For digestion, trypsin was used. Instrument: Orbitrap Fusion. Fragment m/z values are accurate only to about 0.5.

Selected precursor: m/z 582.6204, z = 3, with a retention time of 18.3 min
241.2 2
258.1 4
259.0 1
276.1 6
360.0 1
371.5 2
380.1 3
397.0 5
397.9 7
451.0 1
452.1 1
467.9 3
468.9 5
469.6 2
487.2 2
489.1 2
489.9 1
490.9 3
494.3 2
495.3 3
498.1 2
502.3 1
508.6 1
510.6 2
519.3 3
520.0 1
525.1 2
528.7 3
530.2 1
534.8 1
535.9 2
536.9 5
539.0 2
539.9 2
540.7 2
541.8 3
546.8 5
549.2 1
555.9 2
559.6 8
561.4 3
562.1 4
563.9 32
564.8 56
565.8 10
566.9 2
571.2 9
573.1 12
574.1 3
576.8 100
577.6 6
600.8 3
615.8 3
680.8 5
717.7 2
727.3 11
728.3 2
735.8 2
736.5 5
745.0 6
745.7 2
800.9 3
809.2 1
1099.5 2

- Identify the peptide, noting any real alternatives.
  {"EQEEIKTEEKPEEK": "confident, 99%"}

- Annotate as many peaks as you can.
  276.1 y2, 494.3 b8^2, 495.3 y8^2, 559.6 y9^2, 576.8 parent-H2O^3, 615.8 y10^2, 727.3 b12-H2O^2 or b12-NH3^2, 745.0 y12^2